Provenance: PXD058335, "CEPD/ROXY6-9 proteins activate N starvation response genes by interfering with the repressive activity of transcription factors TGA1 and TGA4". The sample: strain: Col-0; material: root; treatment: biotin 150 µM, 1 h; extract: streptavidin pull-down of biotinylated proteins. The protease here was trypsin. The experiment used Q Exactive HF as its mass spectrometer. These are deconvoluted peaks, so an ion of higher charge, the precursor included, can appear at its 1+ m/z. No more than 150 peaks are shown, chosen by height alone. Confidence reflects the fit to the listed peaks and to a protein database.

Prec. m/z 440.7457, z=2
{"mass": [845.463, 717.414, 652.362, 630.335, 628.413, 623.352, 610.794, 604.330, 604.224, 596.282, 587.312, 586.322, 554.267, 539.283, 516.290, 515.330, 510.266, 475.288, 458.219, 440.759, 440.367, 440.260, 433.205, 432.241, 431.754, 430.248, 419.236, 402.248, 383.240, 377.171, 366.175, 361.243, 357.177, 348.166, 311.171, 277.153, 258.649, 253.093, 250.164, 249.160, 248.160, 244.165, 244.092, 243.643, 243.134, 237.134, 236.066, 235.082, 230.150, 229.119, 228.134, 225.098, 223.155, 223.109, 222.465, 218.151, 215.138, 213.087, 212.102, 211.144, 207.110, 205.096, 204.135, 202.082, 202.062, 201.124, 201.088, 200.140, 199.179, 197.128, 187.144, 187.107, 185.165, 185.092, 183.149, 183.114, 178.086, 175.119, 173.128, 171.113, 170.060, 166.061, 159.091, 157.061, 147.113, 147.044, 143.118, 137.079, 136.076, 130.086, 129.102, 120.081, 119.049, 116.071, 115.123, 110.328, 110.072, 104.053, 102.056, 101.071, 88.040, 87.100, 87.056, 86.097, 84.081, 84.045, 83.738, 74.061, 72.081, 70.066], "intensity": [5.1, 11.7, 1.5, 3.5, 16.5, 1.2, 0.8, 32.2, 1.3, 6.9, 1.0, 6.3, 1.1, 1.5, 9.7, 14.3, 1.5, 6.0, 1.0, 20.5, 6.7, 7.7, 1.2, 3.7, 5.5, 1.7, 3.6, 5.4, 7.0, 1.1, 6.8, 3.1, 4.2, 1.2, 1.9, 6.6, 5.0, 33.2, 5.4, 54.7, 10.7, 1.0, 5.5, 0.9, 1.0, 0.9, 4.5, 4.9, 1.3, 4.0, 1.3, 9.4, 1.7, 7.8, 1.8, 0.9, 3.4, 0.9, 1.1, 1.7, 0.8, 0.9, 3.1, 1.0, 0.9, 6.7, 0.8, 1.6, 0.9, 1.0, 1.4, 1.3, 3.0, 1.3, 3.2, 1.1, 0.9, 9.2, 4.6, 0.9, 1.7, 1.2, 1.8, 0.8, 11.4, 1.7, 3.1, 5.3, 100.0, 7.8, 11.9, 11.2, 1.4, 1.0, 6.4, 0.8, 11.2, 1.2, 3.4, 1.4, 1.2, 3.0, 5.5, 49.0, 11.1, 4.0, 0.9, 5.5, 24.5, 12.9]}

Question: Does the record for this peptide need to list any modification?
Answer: The answer is no.

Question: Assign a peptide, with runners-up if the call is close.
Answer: YIENLTK
Estimated confidence: secure, 99%
Runners-up: n/a

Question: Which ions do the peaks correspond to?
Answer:
74.061 → imm T
84.045 → imm E-H2O
84.081 → imm K-NH3
86.097 → imm L/I
87.056 → imm N
87.100 → imm L/I 13C
102.056 → imm E
129.102 → y(1)-H2O
130.086 → y(1)-NH3
136.076 → imm Y
137.079 → imm Y 13C
147.113 → y(1)
187.144 → internal LT-CO
197.128 → internal LT-H2O
200.140 → internal NL-CO
215.138 → internal LT
228.134 → internal NL
230.150 → y(2)-H2O
243.134 → internal IE
244.092 → internal EN
248.160 → y(2)
249.160 → a(2)
250.164 → a(2) 13C
277.153 → b(2)
357.177 → internal IEN
361.243 → y(3)
475.288 → y(4)
586.322 → y(5)-H2O
604.330 → y(5)
717.414 → y(6)

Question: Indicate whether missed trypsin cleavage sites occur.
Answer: No missed cleavages.

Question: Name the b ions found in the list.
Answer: b2.